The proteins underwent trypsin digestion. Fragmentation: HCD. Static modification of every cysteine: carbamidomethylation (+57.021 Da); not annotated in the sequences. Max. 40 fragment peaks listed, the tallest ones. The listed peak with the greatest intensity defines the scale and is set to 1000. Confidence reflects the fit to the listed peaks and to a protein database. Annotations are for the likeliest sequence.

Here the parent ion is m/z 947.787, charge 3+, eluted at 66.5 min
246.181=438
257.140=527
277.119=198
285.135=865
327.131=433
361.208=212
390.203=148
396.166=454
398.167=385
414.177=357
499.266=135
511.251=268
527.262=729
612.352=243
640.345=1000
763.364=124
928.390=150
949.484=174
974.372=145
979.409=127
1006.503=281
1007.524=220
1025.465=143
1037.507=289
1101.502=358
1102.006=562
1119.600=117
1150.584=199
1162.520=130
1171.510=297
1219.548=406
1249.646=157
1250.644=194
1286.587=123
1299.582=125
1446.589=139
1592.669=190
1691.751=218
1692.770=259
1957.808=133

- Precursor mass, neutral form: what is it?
  Take the m/z, subtract 1.00728, multiply what remains by 3, and you get 2840.339 Da.

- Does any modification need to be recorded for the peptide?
  No, there is none to report.

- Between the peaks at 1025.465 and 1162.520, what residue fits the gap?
  Difference 137.055, in line with histidine (H) (residue mass 137.059).

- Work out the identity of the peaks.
  246.181 -> y2 | 257.140 -> a2 | 277.119 -> internal FE | 285.135 -> b2 | 327.131 -> internal PND | 361.208 -> y3 | 390.203 -> internal FEL | 396.166 -> b3-H2O | 398.167 -> internal PNDA | 414.177 -> b3 | 499.266 -> a4 | 511.251 -> internal PNDAI | 527.262 -> b4 | 612.352 -> a5 | 640.345 -> b5 | 763.364 -> y6 | 1025.465 -> y8 | 1037.507 -> b9 | 1101.502 -> y19++ | 1102.006 -> y19++ isotope | 1150.584 -> b10 | 1162.520 -> y9 | 1219.548 -> y10 | 1249.646 -> b11 | 1250.644 -> b11 isotope | 1592.669 -> y13 | 1691.751 -> y14

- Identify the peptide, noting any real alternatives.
  HFELLPNDAIVCNVGHFDCEIDVK
Chance of being right: 0.99

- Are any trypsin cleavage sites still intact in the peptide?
  Zero.

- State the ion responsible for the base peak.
  m/z 640.345 = b5; the first 5 residues (HFELL), charge 1+.

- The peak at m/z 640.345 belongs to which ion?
  m/z 640.345 is b5: the first 5 residues (HFELL), charge 1+.